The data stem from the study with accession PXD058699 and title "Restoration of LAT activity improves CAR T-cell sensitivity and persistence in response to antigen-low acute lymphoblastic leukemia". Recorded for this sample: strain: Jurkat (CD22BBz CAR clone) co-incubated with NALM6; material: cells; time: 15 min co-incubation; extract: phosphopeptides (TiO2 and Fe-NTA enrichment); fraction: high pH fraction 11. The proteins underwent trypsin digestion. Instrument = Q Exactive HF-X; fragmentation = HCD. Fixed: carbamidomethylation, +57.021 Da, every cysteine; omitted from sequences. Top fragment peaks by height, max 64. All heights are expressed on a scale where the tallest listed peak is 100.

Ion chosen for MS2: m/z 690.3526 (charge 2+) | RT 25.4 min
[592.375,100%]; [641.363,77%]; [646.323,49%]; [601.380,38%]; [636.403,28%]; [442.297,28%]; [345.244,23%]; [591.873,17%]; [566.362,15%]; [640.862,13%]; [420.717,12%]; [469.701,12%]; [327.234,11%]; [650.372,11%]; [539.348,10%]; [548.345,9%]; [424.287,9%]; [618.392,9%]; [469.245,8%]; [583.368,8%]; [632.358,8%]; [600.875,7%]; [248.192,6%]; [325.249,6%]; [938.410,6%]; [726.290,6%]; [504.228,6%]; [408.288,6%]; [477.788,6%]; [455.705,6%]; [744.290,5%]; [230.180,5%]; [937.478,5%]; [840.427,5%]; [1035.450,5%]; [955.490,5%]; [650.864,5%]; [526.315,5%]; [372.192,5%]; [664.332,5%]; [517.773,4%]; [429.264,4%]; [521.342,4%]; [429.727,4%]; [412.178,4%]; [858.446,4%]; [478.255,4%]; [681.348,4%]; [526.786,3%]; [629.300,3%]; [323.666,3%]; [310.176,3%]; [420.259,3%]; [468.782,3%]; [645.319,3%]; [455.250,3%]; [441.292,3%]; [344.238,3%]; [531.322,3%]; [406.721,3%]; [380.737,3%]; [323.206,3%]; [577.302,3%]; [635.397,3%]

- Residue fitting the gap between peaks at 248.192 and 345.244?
  That is a gap of 97.052, so it matches proline (P) (residue mass 97.053).

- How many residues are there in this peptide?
  Its length is 11 residues.

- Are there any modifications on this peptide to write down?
  Yep: a heavy SILAC label on R1, a heavy SILAC label on R2, phosphorylation on T3, phosphorylation on S5 and a SILAC label on K11.

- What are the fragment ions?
  y_2-H2O = 230.180 | y_2 = 248.192 | b_5-H3PO4++ = 323.666 | b_2 = 325.249 | y_3-H2O = 327.234 | y_3 = 345.244 | b_6-H3PO4++ = 372.192 | b_3-H3PO4 = 408.288 | b_6-H2O++ = 412.178 | b_7-H3PO4++ = 420.717 | y_4-H2O = 424.287 | y_4 = 442.297 | b_8-H3PO4++ = 469.245 | b_7++ = 469.701 | b_9-H3PO4++ = 517.773 | y_5 = 539.348 | b_4 = 577.302 | y_6 = 636.403 | p-H3PO4++ = 641.363 | b_5-H3PO4 = 646.323 | p-H2O++ = 681.348 | b_5-H2O = 726.290 | b_5 = 744.290 | b_7-H3PO4 = 840.427 | b_8-H3PO4 = 937.478 | b_7 = 938.410 | b_8 = 1035.450

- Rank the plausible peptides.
  R[Label:13C(6)]R[Label:13C(6)]T[Phospho]AS[Phospho]PPPPPK[Label:2H(4)]
Certainty: very strong
Next best: none close

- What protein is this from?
  Serine/arginine repetitive matrix protein 1 (SRRM1, Q8IYB3), residues 612 to 622.

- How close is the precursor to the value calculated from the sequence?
  Taking 690.3505 as the calculated m/z, the error equals +3.1 ppm.

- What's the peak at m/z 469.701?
  Identity of m/z 469.701: b_7++ - the first 7 residues (RRTASPP), charge 2+.